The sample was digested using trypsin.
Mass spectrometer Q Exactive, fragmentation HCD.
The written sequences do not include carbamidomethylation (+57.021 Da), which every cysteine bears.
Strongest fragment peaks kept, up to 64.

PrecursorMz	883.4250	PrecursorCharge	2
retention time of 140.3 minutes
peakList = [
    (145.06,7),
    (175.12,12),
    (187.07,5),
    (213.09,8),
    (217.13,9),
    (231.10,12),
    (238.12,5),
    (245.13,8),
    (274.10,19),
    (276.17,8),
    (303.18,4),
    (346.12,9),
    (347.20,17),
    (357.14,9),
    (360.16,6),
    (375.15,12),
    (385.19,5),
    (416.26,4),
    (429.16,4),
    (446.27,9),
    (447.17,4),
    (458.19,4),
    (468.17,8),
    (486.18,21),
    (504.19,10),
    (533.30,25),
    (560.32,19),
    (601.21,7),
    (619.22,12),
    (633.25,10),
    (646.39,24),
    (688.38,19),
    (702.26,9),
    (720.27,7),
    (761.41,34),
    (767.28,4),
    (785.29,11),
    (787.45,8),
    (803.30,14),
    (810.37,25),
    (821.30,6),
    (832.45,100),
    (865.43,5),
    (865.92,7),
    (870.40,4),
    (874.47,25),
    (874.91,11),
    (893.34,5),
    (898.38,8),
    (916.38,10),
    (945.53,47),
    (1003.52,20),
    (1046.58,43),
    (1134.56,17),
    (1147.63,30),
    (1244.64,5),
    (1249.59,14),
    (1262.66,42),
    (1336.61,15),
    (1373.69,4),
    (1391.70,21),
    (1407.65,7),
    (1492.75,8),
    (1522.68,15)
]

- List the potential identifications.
  SGETEDTTIADLSVATR
Chance of being right: 99%

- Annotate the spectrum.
  b2	145.06
y1	175.12
internal-GE	187.07
internal-ET-H2O	213.09
internal-ET	231.10
b3	274.10
y2	276.17
internal-TED	346.12
y3	347.20
b4-H2O	357.14
b4	375.15
y4	446.27
internal-TEDT	447.17
b5-H2O	486.18
b5	504.19
y5	533.30
b6-H2O	601.21
b6	619.22
y6	646.39
b7-H2O	702.26
b7	720.27
y7	761.41
b8-H2O	803.30
y8	832.45
precursor-NH3++	874.91
b9-H2O	916.38
y9	945.53
y10	1046.58
y11	1147.63
y12-H2O	1244.64
y12	1262.66
y13-H2O	1373.69
y13	1391.70
y14	1492.75

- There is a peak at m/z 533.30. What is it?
  m/z 533.30 is y5: the last 5 residues (SVATR), charge 1+.

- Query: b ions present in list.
  b2, b3, b4, b5, b6 and b7.